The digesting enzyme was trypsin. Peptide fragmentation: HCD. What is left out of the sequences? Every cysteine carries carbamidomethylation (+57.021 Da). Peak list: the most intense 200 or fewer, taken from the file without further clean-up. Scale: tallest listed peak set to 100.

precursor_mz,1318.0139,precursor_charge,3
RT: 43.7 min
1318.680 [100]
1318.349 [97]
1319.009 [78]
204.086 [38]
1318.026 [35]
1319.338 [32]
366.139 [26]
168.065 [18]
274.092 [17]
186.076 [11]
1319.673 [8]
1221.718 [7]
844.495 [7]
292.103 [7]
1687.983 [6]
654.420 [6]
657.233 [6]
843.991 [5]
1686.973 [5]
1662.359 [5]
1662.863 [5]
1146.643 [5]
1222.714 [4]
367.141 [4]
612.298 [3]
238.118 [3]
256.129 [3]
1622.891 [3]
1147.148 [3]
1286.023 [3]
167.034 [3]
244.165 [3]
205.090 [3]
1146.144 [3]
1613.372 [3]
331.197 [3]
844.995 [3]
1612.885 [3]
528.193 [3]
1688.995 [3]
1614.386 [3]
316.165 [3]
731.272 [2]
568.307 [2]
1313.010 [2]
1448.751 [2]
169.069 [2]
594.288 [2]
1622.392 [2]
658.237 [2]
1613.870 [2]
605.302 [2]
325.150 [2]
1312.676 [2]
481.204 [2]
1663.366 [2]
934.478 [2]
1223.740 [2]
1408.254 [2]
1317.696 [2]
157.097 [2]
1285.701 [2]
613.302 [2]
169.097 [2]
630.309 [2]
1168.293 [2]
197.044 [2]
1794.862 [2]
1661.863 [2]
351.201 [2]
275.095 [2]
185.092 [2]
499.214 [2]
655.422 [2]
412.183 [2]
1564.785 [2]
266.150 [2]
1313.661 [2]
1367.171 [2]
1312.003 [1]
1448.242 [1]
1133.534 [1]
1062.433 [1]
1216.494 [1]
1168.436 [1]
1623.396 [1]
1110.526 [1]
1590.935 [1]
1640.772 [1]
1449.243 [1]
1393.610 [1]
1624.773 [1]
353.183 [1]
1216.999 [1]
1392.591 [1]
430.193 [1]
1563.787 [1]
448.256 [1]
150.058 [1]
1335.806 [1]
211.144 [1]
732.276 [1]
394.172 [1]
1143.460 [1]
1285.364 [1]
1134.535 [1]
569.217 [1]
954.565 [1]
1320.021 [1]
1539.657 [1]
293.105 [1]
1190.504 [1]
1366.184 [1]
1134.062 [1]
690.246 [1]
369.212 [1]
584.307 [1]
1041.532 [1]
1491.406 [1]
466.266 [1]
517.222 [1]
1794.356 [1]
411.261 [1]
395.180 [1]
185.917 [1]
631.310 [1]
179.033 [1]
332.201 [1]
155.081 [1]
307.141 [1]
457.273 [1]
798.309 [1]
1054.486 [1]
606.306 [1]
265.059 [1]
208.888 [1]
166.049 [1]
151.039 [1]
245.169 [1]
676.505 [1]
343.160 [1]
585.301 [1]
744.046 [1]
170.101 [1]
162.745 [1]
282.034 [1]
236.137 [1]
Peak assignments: [(1221.718, "y12"), (844.495, "y17^2 13C"), (1687.983, "y17 13C"), (654.420, "y6"), (843.991, "y17^2"), (1686.973, "y17"), (1662.359, "y32^2 13C"), (1662.863, "y32^2 13C2"), (1146.643, "y23^2 13C"), (1222.714, "y12 13C"), (612.298, "b7-H2O"), (238.118, "b3-H2O"), (256.129, "b3"), (1147.148, "y23^2 13C2"), (244.165, "y2"), (1146.144, "y23^2"), (331.197, "y3"), (844.995, "y17^2 13C2"), (1612.885, "y32-H3PO4^2"), (1688.995, "y17 13C2"), (316.165, "internal PAF"), (568.307, "internal PGLTAQ"), (605.302, "internal PPGPQQ"), (325.150, "b4-H2O"), (1663.366, "y32^2 13C3"), (157.097, "a2"), (1285.701, "parent-H3PO4^3 13C"), (613.302, "b7-H2O 13C"), (630.309, "b7"), (1661.863, "y32^2"), (185.092, "b2"), (499.214, "b6-H2O"), (655.422, "y6 13C"), (412.183, "b5-H2O"), (1564.785, "b16-H3PO4 13C"), (266.150, "internal PPA"), (1312.003, "parent-H2O^3"), (1133.534, "b22^2"), (353.183, "internal PPAS"), (430.193, "b5"), (1563.787, "b16-H3PO4"), (1285.364, "parent-H3PO4^3"), (954.565, "y9"), (369.212, "internal SLPA"), (466.266, "internal PPASL"), (517.222, "b6"), (411.261, "internal PLLS"), (631.310, "b7 13C"), (332.201, "y3 13C"), (606.306, "internal PPGPQQ 13C"), (245.169, "y2 13C"), (343.160, "b4")]
First choice: SPASSSLPAFLPTTHS(ph)PPGPQQPPASLPGLTAQPLLSPK
Match probability: 80%
Alternatives: SPASSSLPAFLPTT(ph)HSPPGPQQPPASLPGLTAQPLLSPK, 5%; SPASSSLPAFLPT(ph)THSPPGPQQPPASLPGLTAQPLLSPK, 5%
Neutral mass: 3951.020 Da